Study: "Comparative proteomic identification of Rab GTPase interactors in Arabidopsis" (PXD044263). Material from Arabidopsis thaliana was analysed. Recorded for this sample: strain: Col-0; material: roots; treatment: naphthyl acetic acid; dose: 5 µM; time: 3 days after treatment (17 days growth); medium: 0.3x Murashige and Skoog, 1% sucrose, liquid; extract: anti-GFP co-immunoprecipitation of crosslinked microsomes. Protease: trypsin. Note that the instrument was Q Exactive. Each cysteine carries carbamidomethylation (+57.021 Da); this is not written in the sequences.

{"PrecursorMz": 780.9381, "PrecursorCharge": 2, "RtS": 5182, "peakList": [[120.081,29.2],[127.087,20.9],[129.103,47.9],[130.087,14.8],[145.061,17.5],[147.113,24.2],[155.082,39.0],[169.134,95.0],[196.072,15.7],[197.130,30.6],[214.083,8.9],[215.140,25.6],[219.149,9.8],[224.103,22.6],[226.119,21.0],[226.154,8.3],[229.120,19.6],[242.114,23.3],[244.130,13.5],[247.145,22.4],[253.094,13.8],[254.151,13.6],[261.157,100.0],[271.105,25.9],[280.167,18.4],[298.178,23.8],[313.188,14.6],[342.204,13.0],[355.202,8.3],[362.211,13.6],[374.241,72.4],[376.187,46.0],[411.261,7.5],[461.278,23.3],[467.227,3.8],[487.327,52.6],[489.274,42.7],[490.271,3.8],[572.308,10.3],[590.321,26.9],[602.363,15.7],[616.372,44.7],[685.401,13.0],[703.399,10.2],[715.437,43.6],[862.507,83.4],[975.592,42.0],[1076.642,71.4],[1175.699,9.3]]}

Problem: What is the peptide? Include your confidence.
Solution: GSSGPVTLFVEILNK [near certain, 99%]

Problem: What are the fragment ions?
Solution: y1 (147.113) | y2 (261.157) | y3 (374.241) | y4 (487.327) | y5 (616.372) | y6 (715.437) | y7 (862.507) | y8 (975.592) | y9 (1076.642) | y10 (1175.699) | b2 (145.061) | y1-H2O (129.103) | y1-NH3 (130.087) | y2-NH3 (244.130) | b3-H2O (214.083) | b4-H2O (271.105) | b6-H2O (467.227) | internal-GP-CO (127.087) | internal-GP (155.082) | internal-PV-CO (169.134) | internal-PV (197.130) | internal-TL (215.140) | internal-FV-CO (219.149) | internal-SGP-H2O (224.103) | internal-VE (229.120) | internal-SGP (242.114) | internal-FV (247.145) | internal-GPV (254.151) | internal-PVT-H2O (280.167) | internal-PVT (298.178) | internal-VEI (342.204) | internal-TLF (362.211) | internal-FVE (376.187) | internal-PVTL (411.261) | internal-VTLF (461.278) | internal-LFVE (489.274) | immonium F (120.081)